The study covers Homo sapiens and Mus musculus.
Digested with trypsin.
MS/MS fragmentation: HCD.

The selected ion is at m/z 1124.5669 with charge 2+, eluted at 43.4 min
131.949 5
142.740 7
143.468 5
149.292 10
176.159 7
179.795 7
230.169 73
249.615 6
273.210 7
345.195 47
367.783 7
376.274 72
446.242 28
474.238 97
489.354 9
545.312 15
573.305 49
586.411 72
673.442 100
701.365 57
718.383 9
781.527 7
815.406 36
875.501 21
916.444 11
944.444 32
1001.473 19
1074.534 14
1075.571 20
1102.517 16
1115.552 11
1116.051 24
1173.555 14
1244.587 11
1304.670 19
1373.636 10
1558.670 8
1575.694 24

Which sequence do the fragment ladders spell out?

Converting the precursor at m/z 1124.5669 (2+) to neutral mass gives 2247.119 Da.

We read the y series from the C-terminus, starting from water plus a proton (19.018):
y1 376.274: +357.256 = K(+229.16)
y2 489.354: +113.080 = L/I
y3 586.411: +97.057 = P
y4 673.442: +87.031 = S
y6 875.501: +202.059 = a gap that could be A + M, or D + S
y8 1075.571: +200.070 = a gap that could be A + E
y ion 1304.670: +229.099 = a gap that could be Q + T
Taking the last y ion from MH+ leaves 943.46 = residues left unassigned

b series | from N-terminus | start H+ (1.007):
b1 345.195: +344.188 = D with the terminal +229.16
b2 474.238: +129.043 = E
b3 573.305: +99.067 = V
b4 701.365: +128.060 = Q
b5 815.406: +114.041 = N
b6 944.444: +129.038 = E
b7 1001.473: +57.029 = G
b8 1102.517: +101.044 = T
b9 1173.555: +71.038 = A
b10 1244.587: +71.032 = A
b11 1373.636: +129.049 = E
b13 1575.694: +202.058 = a gap that could be A + M, or D + S

That gives (tmt)-DEVQNEGTAAE[202.058 Da]SPLK(tmt); these steps do not settle the rest. L = Leu or Ile.

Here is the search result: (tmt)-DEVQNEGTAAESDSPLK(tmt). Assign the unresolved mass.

SD weighs 202.059, for the gap of 202.058.
The whole peptide comes to 2247.127 Da, against 2247.119 measured.

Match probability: 0.99
Fragment matches: 673.442 [y4], 474.238 [b2], 230.169 [cleaved tag], 586.411 [y3], 376.274 [y1], 701.365 [b4], 573.305 [b3], 345.195 [b1], 815.406 [b5], 944.444 [b6], 446.242 [a2], 1116.051 [parent-NH3++], 1575.694 [b13], 875.501 [y6], 1075.571 [y8], 1304.670 [y11], 1001.473 [b7], 1102.517 [b8], 545.312 [a3], 1173.555 [b9], 1115.552 [parent-H2O++], 1244.587 [b10], 1373.636 [b11], 489.354 [y2], 1558.670 [b13-NH3]